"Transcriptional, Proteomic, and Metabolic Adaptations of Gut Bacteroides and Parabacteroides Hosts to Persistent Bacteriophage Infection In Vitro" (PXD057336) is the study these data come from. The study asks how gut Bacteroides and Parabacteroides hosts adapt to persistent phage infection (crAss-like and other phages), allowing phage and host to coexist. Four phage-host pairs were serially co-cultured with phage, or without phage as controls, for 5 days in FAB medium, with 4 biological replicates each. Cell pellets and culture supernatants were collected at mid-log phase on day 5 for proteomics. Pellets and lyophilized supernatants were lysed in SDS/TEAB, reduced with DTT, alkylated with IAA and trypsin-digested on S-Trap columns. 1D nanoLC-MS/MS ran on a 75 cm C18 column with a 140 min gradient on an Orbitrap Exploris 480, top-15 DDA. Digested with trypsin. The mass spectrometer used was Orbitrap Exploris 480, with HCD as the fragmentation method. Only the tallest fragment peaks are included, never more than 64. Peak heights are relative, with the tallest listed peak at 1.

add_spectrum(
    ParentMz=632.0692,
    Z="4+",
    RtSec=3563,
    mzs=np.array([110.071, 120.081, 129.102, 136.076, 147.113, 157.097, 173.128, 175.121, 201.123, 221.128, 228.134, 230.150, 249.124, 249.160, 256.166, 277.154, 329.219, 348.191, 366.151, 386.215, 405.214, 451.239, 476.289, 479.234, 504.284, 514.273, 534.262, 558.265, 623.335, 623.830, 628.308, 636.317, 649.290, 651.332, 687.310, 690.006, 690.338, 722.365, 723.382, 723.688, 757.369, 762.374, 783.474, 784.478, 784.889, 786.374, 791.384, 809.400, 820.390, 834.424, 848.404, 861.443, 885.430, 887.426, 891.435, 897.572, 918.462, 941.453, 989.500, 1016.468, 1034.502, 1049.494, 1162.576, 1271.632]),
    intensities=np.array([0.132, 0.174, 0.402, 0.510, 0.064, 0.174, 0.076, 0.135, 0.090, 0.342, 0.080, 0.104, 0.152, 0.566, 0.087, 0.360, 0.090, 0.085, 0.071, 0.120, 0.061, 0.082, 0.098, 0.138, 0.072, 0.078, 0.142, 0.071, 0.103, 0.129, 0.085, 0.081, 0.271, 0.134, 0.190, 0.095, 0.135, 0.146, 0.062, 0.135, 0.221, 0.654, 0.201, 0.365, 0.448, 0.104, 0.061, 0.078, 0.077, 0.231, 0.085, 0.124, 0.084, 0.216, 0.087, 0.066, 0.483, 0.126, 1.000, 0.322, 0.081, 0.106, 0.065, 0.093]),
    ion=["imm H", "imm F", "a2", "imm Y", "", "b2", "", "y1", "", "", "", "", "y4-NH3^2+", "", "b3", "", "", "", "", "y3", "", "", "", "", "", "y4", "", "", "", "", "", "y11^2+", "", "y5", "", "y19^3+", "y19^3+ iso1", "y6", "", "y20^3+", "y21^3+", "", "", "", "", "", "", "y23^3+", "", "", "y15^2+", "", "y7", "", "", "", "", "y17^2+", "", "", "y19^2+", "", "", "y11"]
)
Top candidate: VGVTTSVSVDHATPAAFYAHQPNR
Chance of being right: 0.99
Calculated monoisotopic mass: 2524.2459 Da; Precursor mass error: +0.7 ppm; Share of listed intensity explained: 30%; Cleavages seen: 14 of 23; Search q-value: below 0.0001; Measured neutral mass: 2524.248 Da